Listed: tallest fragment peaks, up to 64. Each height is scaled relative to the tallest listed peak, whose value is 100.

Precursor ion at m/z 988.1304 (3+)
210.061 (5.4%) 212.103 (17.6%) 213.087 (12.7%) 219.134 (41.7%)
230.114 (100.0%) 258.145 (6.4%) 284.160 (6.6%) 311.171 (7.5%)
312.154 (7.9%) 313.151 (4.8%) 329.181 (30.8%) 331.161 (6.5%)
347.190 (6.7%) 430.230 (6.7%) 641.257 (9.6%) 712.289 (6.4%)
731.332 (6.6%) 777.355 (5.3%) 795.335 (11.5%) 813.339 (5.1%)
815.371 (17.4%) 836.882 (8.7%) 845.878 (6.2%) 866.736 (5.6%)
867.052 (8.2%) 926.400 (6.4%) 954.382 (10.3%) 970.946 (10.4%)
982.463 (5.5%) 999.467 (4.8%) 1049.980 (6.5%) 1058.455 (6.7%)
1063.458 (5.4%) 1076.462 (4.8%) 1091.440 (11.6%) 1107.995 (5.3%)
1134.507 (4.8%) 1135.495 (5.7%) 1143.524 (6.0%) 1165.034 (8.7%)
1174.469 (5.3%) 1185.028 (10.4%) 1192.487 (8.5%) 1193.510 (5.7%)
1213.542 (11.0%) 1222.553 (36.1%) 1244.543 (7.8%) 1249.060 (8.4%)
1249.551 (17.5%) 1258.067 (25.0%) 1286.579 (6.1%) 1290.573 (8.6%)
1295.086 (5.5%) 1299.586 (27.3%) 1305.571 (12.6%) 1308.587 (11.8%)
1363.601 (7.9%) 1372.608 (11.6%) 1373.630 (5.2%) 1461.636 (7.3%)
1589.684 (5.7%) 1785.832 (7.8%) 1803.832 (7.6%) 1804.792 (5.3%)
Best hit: TQVEDEDHHTIGVQTIHGTTEDATQTV
Estimated probability: 0.99
Formula: C122H192N36O50
Calculated monoisotopic mass: 2961.3588 Da
Backbone bonds with an ion: 18 of 26
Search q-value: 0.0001
Protein: TLC domain-containing protein fld-1 (fld-1, G5EF48)
Residues: 324-350
Taxon: Caenorhabditis elegans
Precursor neutral mass: 2961.369 Da
Labelled peaks: {"b(2)-H2O": 212.10, "b(2)-NH3": 213.09, "y(2)": 219.13, "b(2)": 230.11, "b(3)-H2O": 311.17, "b(3)-NH3": 312.15, "internal TQT-H2O": 313.15, "b(3)": 329.18, "internal TQT": 331.16, "y(3)": 347.19, "y(4)-H2O": 430.23, "b(13) 2+": 731.33, "b(15)-H2O 2+": 836.88, "b(15) 2+": 845.88, "b(8)": 954.38, "b(17) 2+": 970.95, "prec-NH3 3+": 982.46, "b(18) 2+": 999.47, "b(19) 2+": 1049.98, "b(9)": 1091.44, "b(21) 2+": 1165.03, "b(10)-H2O": 1174.47, "b(10)": 1192.49, "b(22)-H2O 2+": 1213.54, "b(22) 2+": 1222.55, "y(23)-NH3 2+": 1244.54, "b(23)-H2O 2+": 1249.06, "b(23)-NH3 2+": 1249.55, "b(23) 2+": 1258.07, "b(24)-H2O 2+": 1299.59, "b(11)": 1305.57, "b(24) 2+": 1308.59, "b(25)-H2O 2+": 1363.60, "b(25) 2+": 1372.61, "y(13)": 1373.63, "b(13)": 1461.64, "b(16)-H2O": 1785.83, "b(16)": 1803.83}

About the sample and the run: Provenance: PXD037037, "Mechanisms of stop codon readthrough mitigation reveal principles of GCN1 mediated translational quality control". The study covers Caenorhabditis elegans and Homo sapiens. Digestion enzyme: trypsin. Spectra from Q Exactive HF, fragmentation method HCD.